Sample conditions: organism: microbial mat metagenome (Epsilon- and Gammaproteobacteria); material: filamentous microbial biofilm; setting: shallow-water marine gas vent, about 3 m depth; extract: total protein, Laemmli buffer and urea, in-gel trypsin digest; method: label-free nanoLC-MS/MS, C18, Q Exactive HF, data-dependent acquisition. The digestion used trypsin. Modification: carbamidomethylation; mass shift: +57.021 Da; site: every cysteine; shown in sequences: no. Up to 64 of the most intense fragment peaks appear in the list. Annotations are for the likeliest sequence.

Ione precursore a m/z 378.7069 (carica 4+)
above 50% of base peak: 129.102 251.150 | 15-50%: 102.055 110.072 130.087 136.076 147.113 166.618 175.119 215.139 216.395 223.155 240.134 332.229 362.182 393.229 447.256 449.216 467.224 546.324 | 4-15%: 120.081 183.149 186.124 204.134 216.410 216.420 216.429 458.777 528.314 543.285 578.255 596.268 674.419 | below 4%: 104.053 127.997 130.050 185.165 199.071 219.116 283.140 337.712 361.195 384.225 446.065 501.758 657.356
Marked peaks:
mz,ion
147.113,y1
332.229,y3
166.618,y3++
447.256,y4
546.324,y5
674.419,y6
337.712,y6++
458.777,y8++
251.150,b2
467.224,b4
596.268,b5
129.102,y1-H2O
130.087,y1-NH3
528.314,y5-H2O
393.229,y7-H2O++
362.182,b3-H2O
449.216,b4-H2O
578.255,b5-H2O
223.155,a2
186.124,internal-GK
102.055,imm. E
110.072,imm. H
Proposed sequence: HLESELEKVDGKK (99%)
Modifications: none | Calculated mass: 1510.7991 Da | Error: -0.4 ppm | Bonds covered: 8 of 12 | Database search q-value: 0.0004 | Residues whose order the peaks leave open: H1-L2, E3-S4, L6-E7, G11-K12